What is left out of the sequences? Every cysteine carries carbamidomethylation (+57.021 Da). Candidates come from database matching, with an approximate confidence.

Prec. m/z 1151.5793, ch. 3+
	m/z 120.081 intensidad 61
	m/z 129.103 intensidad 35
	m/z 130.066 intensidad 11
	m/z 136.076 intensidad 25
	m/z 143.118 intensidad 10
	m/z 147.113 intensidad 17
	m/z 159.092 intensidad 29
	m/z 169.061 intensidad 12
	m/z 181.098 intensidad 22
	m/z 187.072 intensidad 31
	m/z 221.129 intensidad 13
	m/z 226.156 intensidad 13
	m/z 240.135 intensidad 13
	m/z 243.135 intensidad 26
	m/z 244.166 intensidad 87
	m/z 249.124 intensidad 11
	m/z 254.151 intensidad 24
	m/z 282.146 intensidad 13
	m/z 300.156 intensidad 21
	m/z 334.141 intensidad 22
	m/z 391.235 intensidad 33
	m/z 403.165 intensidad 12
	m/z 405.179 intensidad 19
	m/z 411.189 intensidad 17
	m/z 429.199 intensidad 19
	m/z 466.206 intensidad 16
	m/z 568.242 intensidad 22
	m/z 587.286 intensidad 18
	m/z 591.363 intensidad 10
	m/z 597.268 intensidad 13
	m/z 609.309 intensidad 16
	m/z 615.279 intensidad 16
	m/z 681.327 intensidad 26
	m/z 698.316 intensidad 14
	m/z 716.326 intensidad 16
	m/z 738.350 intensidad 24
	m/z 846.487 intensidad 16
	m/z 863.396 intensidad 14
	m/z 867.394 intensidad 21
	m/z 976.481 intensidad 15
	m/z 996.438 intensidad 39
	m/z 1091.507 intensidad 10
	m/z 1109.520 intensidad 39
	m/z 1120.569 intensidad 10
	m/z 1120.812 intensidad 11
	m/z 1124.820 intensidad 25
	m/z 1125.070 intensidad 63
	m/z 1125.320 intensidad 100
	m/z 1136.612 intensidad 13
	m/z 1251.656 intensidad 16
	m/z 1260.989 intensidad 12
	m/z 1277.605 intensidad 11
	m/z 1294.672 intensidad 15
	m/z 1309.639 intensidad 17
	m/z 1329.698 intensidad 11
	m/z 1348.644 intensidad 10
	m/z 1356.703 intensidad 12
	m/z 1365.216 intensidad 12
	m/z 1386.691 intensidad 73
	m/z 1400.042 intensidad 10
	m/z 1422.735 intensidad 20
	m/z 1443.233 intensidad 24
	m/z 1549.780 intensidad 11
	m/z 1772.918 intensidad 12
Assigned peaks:
147.113  y1
244.166  y2
591.363  y5
846.487  y8
1549.780  y15
1386.691  y27^2+
1443.233  y28^2+
187.072  b2
334.141  b3
405.179  b4
568.242  b5
681.327  b6
738.350  b7
129.103  y1-H2O
226.156  y2-H2O
169.061  b2-H2O
120.081  immonium F
136.076  immonium Y
Sequence: GEFAYIGPDGVTYAVTYVANEGGFQPSAPHIPK
Assignment confidence: 90%
Modified residues: none | Molecular formula: C160H230N38O48 | Calculated monoisotopic mass: 3451.6725 Da | Bonds covered: 11 of 32 | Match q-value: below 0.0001 | Source protein: LCP18 (692371, O96052) | Residues: 72-104

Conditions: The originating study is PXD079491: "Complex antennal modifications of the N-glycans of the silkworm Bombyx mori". The sample comes from Bombyx mori. Experimental condition: extract: HILIC glycopeptide enrichment, trypsin in-solution digest. The proteins were cleaved with trypsin. Measured on Q Exactive HF (HCD).